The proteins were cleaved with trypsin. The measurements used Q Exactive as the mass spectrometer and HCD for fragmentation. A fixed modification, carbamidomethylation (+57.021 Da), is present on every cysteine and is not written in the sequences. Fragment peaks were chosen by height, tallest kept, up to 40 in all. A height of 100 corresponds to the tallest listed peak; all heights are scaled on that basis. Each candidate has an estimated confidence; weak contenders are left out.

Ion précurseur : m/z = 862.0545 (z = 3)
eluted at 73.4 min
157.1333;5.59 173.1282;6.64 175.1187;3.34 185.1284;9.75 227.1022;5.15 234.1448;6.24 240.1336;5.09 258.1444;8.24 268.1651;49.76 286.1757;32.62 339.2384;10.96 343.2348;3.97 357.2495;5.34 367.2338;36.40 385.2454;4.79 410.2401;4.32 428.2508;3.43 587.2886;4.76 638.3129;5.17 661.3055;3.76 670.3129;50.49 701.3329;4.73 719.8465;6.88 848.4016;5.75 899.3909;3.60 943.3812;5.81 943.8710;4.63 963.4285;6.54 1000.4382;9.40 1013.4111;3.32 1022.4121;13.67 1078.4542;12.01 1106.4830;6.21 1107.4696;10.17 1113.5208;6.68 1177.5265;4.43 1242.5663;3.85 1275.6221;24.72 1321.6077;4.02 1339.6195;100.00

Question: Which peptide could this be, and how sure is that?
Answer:
1. IGSLGLGTGEEDDYVDDFNSTSHR (99%)

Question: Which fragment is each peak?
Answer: y18++ (1022.4121); y9 (1078.4542); y20++ (1107.4696); b3 (258.1444); y8 (963.4285); y16++ (943.3812); y7 (848.4016); b3-H2O (240.1336); y5 (587.2886); y6 (701.3329); y10 (1177.5265); b5-H2O (410.2401); b5 (428.2508); y1 (175.1187); y18-H2O++ (1013.4111)
Looks chimeric with: ALTVPELTQQM[Oxidation]FDSK [z=2] - b2 (185.1284); y2 (234.1448); b3 (286.1757); b4 (385.2454); y7 (899.3909); y8 (1000.4382); y9 (1113.5208); y10 (1242.5663); y11 (1339.6195)